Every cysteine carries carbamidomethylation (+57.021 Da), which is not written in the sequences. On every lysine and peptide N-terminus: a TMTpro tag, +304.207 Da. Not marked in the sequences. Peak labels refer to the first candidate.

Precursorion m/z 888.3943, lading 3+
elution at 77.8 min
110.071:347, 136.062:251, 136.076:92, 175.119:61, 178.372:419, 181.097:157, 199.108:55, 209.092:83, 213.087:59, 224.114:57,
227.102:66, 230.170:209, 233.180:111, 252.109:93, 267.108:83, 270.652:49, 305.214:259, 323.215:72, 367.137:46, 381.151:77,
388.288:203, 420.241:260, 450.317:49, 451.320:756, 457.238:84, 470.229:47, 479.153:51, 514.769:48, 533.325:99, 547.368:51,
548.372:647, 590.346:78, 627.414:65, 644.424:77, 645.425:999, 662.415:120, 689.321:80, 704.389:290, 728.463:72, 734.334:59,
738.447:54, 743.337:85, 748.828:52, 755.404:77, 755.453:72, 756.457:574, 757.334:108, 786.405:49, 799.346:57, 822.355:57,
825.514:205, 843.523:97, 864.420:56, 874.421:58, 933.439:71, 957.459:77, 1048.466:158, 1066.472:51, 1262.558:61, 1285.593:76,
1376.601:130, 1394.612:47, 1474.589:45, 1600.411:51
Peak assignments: 110.071: Imm-H | 199.108: internal-EP-CO | 209.092: internal-EP-H2O | 224.114: internal-NH-CO | 227.102: internal-EP | 252.109: internal-NH | 267.108: internal-HE | 305.214: tag ion | 323.215: y3++ | 367.137: internal-DNH | 381.151: internal-NHE | 420.241: b1 | 451.320: y1 | 533.325: b2 | 548.372: y2 | 590.346: b3 | 627.414: y3-H2O | 645.425: y3 | 704.389: b4 | 728.463: y4-H3PO4 | 757.334: b11-H3PO4++ | 825.514: y5-H3PO4 | 864.420: b5 | 933.439: b6-H3PO4 | 1048.466: b7-H3PO4 | 1262.558: b9-H3PO4 | 1376.601: b10-H3PO4 | 1474.589: b10
Assignment: DLGNCS(+79.97)DVDNHEPT(+79.97)PPK, probability 0.99
Theoretical neutral mass: 2662.1633 Da; Mass error: -0.8 ppm; Share of listed intensity explained: 58%; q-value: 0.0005; Source protein: G patch domain-containing protein 4 (Gpatch4, Q3TFK5); Residues: 125-141; Taxon: Mus musculus; Precursor neutral mass: 2662.161 Da; Residues whose order the peaks leave open: S6-N10, H11-T14

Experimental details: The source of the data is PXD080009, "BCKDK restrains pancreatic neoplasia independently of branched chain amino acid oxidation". Sampled organism(s): Mus musculus. Sample details: material: pancreas tissue; extract: phosphopeptide enrichment (Fe-NTA). The peptides come from proteins digested with trypsin. The instrument in this experiment was Orbitrap Fusion Lumos; ions were fragmented by HCD.